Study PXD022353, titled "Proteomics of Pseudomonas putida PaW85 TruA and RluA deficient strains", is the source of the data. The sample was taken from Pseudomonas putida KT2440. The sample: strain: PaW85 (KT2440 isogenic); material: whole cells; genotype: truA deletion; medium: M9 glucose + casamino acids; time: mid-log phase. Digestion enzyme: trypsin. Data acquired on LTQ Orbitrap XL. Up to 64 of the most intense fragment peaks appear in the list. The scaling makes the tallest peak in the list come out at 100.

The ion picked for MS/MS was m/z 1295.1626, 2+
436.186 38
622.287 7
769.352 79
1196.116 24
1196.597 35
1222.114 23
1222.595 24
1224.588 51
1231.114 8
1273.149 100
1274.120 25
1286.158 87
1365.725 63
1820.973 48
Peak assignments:
436.186 y3 +C[Carbamidomethyl]EK
622.287 y5 +SV
769.352 y6 +F
1224.588 y11
1196.116 y22^2
1365.725 b13
1820.973 b18
1222.114 b23^2
1286.158 precursor-18^2
Putative peptide: TPGNIAAIRPMKDGVIADFSVC[Carbamidomethyl]EK (confidence 90%)
Modified residues: carbamidomethylation on C22
Elemental formula: C112H185N31O35S2
Cleavages seen: 6 of 23
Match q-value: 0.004
Observed mass: 2588.311 Da
Stretches of unproven order: T1-P2, G3-D13, G14-D18, S20-V21, C22-E23